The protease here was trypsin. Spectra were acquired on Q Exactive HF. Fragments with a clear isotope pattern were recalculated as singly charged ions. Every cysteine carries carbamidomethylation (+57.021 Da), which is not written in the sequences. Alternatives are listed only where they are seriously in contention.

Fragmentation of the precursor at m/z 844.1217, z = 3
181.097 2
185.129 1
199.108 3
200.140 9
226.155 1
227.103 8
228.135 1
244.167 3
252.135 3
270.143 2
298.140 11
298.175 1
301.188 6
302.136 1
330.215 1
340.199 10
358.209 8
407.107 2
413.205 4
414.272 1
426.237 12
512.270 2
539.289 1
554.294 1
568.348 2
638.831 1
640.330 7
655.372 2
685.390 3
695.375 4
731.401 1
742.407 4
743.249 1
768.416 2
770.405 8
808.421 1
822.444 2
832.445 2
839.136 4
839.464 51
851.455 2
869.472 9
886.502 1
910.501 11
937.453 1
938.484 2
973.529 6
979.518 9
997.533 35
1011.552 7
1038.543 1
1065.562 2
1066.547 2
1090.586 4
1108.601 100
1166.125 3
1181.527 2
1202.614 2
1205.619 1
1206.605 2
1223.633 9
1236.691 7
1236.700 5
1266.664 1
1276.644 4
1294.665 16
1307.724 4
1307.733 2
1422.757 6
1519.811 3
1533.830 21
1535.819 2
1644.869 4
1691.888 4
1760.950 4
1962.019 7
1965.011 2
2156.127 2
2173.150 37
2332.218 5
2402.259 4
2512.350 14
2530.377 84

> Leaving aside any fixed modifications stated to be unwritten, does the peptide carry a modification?
Negative.

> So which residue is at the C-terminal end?
Lysine, i.e. K.

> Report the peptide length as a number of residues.
The peptide has 26 residues.

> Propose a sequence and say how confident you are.
KAGTPLSDVQPEAKPTAPGPSSLGPK 99%

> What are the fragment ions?
internal TP-H2O at 181.10, internal TP at 199.11, b2 at 200.14, y2-H2O at 226.16, internal PE at 227.10, b5²⁺ at 228.14, y2 at 244.17, internal PGP at 252.14, internal PTA at 270.14, internal PEA at 298.14, internal PLS at 298.18, y3 at 301.19, internal SDV at 302.14, a4 at 330.22, b4-H2O at 340.20, b4 at 358.21, internal PLSD at 413.21, y4 at 414.27, b9-H2O²⁺ at 426.24, internal PLSDV at 512.27, b11-NH3²⁺ at 539.29, b6 at 568.35, b13-H2O²⁺ at 638.83, internal PLSDVQ at 640.33, b7 at 655.37, y7 at 685.39, y8 at 742.41, b8 at 770.41, y9-NH3 at 822.44, y9 at 839.46, b9-H2O at 851.46, b9 at 869.47, y10 at 910.50, y19²⁺ at 938.48, b10-H2O at 979.52, b10 at 997.53, y11 at 1011.55, y21²⁺ at 1038.54, y12-H2O at 1090.59, y12 at 1108.60, y24²⁺ at 1166.13, b12-H2O at 1205.62, b12-NH3 at 1206.61, b12 at 1223.63, y13 at 1236.69, a13 at 1266.66, b13-H2O at 1276.64, b13 at 1294.67, y14 at 1307.73, b14 at 1422.76, b15 at 1519.81, y16 at 1533.83, y17-NH3 at 1644.87, b17 at 1691.89, y18 at 1760.95, y22-NH3 at 2156.13, y22 at 2173.15, y25 at 2402.26

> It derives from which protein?
Methyltransferase (SMACR_01942, A0A8S8ZGM6), residues 8 to 33.

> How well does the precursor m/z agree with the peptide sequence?
theoretical_mz=844.1219; error=-0.2 ppm.

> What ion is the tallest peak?
The signal at m/z 1108.601 is annotated y12: the last 12 residues (PTAPGPSSLGPK), charge 1+.

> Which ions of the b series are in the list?
b2, b4, b5, b6, b7, b8, b9, b10, b12, b13, b14, b15 and b17.